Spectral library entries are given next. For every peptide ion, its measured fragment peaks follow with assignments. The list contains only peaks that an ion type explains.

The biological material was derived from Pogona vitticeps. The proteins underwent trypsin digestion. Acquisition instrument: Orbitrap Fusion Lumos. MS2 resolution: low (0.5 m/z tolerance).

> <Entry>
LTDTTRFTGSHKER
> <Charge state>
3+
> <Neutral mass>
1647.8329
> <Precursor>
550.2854
{1080.59, 3} b10
{807.48, 12} a7
{768.59, 100} y13++
{759.62, 13} y13-H2O++
{718.09, 81} y12++
{713.43, 3} y6
{709.19, 12} y12-H2O++ or y12-NH3++
{688.44, 3} b6
{673.51, 4} b12++
{660.59, 22} y11++
{559.52, 3} y9++
{544.57, 14} precursor-H2O+++
{512.75, 11} y13+++
{432.32, 4} y3
{215.20, 4} b2
{187.18, 7} a2
{175.13, 3} y1
Estimated confidence: 0.99

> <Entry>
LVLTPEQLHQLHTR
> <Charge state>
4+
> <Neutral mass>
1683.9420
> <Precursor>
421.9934
{1161.61, 5} y9
{1032.52, 10} y8
{904.53, 14} y7
{791.42, 32} y6
{680.55, 20} y11++
{654.41, 24} y5
{630.08, 100} y10++
{621.06, 16} y10-H2O++
{581.54, 26} y9++
{572.51, 17} y9-H2O++
{526.40, 17} y4
{454.17, 9} y11+++
{452.90, 8} y7++
{413.32, 21} y3
{396.45, 15} y6++
{276.27, 7} y2
{213.29, 18} b2
{185.28, 42} a2
{175.24, 4} y1
Estimated confidence: 0.99

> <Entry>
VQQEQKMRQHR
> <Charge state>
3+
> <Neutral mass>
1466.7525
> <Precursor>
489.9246
{685.07, 41} y10++
{621.02, 100} y9++
{612.12, 15} y9-H2O++ or y9-NH3++
{557.01, 14} y8++
{492.37, 6} y7++
{451.32, 38} y10-H2O+++ or y10-NH3+++
{440.35, 2} y3
{419.98, 10} y6-NH3++
{228.10, 6} b2
{211.17, 4} b2-NH3
{175.22, 4} y1
Estimated confidence: 0.99

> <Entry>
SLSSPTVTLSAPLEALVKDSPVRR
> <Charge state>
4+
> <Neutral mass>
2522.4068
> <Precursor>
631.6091
{1140.83, 12} y10
{1075.36, 14} y20++
{1026.84, 43} y19++
{976.36, 66} y18++
{926.61, 89} y17++
{876.12, 40} y16++
{819.61, 100} y15++
{776.31, 62} y14++
{755.52, 17} b8-H2O
{740.51, 71} y13++
{691.92, 7} y12++
{672.63, 8} b7
{654.44, 8} b7-H2O
{635.69, 23} y11++
{614.56, 22} y5
{573.46, 7} b6
{571.18, 13} y10++ or b12++
{555.45, 9} b6-H2O
{175.16, 11} y1
Estimated confidence: 0.99

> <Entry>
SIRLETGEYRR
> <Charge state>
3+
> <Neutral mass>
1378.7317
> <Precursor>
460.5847
{886.50, 56} b8
{757.44, 17} b7
{700.41, 8} b6
{623.43, 13} y4
{603.50, 27} b10++
{599.45, 40} b5
{512.48, 47} y8++
{494.45, 11} y3
{477.33, 20} y3-NH3
{470.40, 10} b4
{454.74, 25} precursor-H2O+++
{391.38, 44} y6++
{357.38, 11} b3
{247.93, 100} y3++
{175.29, 20} y1
{173.33, 35} a2
Estimated confidence: 0.99

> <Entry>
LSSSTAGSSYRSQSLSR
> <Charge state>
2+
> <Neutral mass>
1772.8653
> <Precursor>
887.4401
{1643.81, 3} y16-NH3
{1599.76, 15} b16
{1581.82, 2} b16-H2O
{1571.83, 6} a16
{1556.75, 5} y15-NH3
{1512.75, 5} b15
{1484.73, 3} a15
{1469.73, 5} y14-NH3
{1382.69, 9} y13-NH3 or b14-NH3
{1312.65, 4} b13
{1281.64, 16} y12-NH3
{1227.68, 2} y11
{1210.61, 27} y11-NH3
{1184.64, 3} b12
{1167.59, 4} b12-NH3
{1153.63, 9} y10-NH3
{1097.54, 6} b11
{1066.55, 10} y9-NH3
{979.55, 5} y8-NH3
{878.75, 100} precursor-H2O++
{833.60, 2} y7
{831.08, 4} y16++
{816.53, 4} y7-NH3
{743.81, 4} y14++
{677.45, 8} y6
{590.43, 2} y5
{462.41, 2} y4
{270.26, 2} b3-H2O
{262.22, 2} y2
{245.22, 2} y2-NH3
{201.20, 2} b2
{175.18, 7} y1
Estimated confidence: 0.99